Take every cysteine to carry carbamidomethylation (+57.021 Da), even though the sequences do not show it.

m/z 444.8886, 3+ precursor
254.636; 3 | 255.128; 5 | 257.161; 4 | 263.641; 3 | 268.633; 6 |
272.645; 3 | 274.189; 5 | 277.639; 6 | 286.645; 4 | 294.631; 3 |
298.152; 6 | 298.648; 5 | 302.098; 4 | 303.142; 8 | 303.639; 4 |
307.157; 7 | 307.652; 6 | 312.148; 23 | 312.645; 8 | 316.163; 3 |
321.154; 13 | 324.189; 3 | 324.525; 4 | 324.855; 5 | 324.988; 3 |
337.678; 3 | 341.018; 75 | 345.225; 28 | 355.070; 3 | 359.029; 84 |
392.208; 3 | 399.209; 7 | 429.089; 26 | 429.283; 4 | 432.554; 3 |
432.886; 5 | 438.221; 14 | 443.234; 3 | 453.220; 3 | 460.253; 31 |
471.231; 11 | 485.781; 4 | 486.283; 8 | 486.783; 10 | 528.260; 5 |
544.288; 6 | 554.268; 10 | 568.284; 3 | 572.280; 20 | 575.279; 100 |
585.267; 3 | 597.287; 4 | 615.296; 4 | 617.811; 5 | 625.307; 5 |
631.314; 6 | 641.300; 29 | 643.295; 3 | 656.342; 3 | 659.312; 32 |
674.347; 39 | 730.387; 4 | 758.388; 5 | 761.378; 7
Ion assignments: 274.189 -> y2 +VR, 345.225 -> y3 +A, 460.253 -> y4 +D, 575.279 -> y5 +D, 674.347 -> y6 +V, 337.678 -> y6^2, 761.378 -> y7 +S, 471.231 -> b4, 572.280 -> b5 +T, 286.645 -> b5^2, 659.312 -> b6 +S, 758.388 -> b7 +V, 257.161 -> y2-NH3, 656.342 -> y6-H2O, 453.220 -> b4-H2O, 554.268 -> b5-H2O, 277.639 -> b5-H2O^2, 641.300 -> b6-H2O, 321.154 -> b6-H2O^2, 443.234 -> a4, 544.288 -> a5, 631.314 -> a6, 730.387 -> a7, 302.098 -> internal DDA
Matches:
1) ERANTSVDDAVR (99%)
PTMs: none; Elemental formula: C52H89N19O22; Calculated mass: 1331.6430 Da; Precursor error: +0.8 ppm; Intensity explained: 49%; Bond coverage: 7 of 11; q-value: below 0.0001; Protein match: Uncharacterized protein (MXAN_0816, Q1DE44)

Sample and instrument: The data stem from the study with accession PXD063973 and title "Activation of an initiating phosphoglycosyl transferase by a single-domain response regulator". The sample originates from Myxococcus xanthus DK 1622. Recorded for this sample: strain: DK1622 background; material: cells. Digestion of the proteins employed trypsin. Fragmentation was carried out by HCD, with Orbitrap Exploris 480 as the instrument.